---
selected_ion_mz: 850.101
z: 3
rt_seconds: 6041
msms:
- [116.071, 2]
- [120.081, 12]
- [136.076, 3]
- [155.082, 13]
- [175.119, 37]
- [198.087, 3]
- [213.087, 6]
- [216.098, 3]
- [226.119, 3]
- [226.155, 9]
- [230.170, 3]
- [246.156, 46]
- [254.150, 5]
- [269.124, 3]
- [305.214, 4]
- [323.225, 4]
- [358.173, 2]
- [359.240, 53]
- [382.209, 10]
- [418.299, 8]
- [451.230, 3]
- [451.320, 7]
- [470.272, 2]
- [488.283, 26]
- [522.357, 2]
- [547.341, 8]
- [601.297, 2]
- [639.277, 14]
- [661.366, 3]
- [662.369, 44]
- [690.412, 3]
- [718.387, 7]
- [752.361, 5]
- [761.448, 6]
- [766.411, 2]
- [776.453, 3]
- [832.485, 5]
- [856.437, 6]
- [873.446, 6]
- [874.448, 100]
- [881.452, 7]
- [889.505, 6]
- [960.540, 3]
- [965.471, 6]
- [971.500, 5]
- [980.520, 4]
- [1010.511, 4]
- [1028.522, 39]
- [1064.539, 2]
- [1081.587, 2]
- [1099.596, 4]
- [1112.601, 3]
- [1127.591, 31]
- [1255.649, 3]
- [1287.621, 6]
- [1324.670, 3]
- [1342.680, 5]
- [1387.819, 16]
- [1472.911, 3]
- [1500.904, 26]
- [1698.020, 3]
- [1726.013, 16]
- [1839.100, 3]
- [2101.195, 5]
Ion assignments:
* 175.119 = y1
* 246.156 = y2
* 359.240 = y3
* 488.283 = y4
* 639.277 = y5
* 752.361 = y6
* 965.471 = y8
* 1064.539 = y9
* 418.299 = b1
* 547.341 = b2
* 662.369 = b3
* 874.448 = b5
* 971.500 = b6
* 1028.522 = b7
* 1127.591 = b8
* 1255.649 = b9
* 1342.680 = b10
* 470.272 = y4-H2O
* 856.437 = b5-H2O
* 1010.511 = b7-H2O
* 1324.670 = b10-H2O
* 1099.596 = a8
* 155.082 = int(PG)
* 198.087 = int(QS-H2O)
* 213.087 = int(DP)
* 216.098 = int(QS)
* 254.150 = int(PGV)
* 358.173 = int(QSAA)
* 382.209 = int(PGVQ)
* 305.214 = tag ion
Plausible peptides: {"(+304.21)-LEDPDPGVQSAAVNVIC(+47.98)ELAR": 0.90}
PTMs: a TMTpro tag on the N-terminus and trioxidation on C17
Calculated monoisotopic mass: 2547.2811 Da
Intensity explained: 72%
Backbone bonds with an ion: 17 of 20
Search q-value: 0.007
Species: Rattus norvegicus
Precursor neutral mass: 2547.281 Da
Residues whose order the peaks leave open: P4-D5, N14-V15

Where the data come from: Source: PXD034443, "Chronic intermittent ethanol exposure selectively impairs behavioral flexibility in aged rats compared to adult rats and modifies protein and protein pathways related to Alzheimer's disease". The material is from Rattus norvegicus. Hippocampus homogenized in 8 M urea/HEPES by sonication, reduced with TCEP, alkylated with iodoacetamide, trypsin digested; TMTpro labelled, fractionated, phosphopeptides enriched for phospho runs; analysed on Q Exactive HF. Recorded for this sample: material: hippocampus; time: young adult (8 weeks old at start); tmt mix: ethanol gavage and water gavage rats; fraction: 14. The proteins had been digested by trypsin. Instrument for these spectra: Q Exactive HF.